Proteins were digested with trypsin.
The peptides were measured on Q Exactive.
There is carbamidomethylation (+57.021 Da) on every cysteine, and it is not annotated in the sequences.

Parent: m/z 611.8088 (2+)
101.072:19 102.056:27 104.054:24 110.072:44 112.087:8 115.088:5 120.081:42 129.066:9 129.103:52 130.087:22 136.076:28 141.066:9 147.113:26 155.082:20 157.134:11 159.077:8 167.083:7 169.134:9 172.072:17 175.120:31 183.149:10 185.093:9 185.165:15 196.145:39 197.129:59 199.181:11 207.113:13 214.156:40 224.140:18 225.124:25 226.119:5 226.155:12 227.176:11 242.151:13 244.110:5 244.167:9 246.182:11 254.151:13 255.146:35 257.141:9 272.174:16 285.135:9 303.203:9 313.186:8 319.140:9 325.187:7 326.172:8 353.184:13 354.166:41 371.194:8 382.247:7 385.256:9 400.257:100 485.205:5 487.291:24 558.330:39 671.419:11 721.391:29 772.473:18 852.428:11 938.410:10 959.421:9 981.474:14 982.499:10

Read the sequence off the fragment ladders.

Converting the precursor at m/z 611.8088 (2+) to neutral mass gives 1221.603 Da.

y series, read from the C-terminus, starting from water plus a proton (19.018):
y1 147.113: +128.095 = K
y2 246.182: +99.069 = V
y3 303.203: +57.021 = G
y4 400.257: +97.054 = P
y5 487.291: +87.034 = S
y6 558.330: +71.039 = A
y7 721.391: +163.061 = Y
y8 852.428: +131.037 = M
y9 981.474: +129.046 = E
Gap from the last y ion to MH+: 241.14 = perhaps L/I + Q (order unknown)

b series read N-terminus first; origin at a proton (1.007):
b2 242.151: +241.144 = perhaps L/I + Q (order unknown)
b3 371.194: +129.043 = E

That gives [241.144]EMYASPGVK; these steps do not settle the rest.

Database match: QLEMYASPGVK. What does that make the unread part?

241.144: QL, 241.143 by calculation
The whole peptide comes to 1221.606 Da, against 1221.603 measured.

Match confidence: 99%
Labelled peaks: 101.072: a1, 102.056: E immonium, 104.054: M immonium, 129.103: y1-H2O, 130.087: y1-NH3, 136.076: Y immonium, 141.066: internal-AS-H2O, 147.113: y1, 155.082: internal-PG, 159.077: internal-AS, 167.083: internal-SP-H2O, 185.093: internal-SP, 214.156: a2, 224.140: b2-H2O, 225.124: b2-NH3, 242.151: b2, 246.182: y2, 254.151: internal-PGV, 303.203: y3, 353.184: b3-H2O, 354.166: b3-NH3, 371.194: b3, 382.247: y4-H2O, 400.257: y4, 485.205: b4-NH3, 487.291: y5, 558.330: y6, 721.391: y7, 852.428: y8, 981.474: y9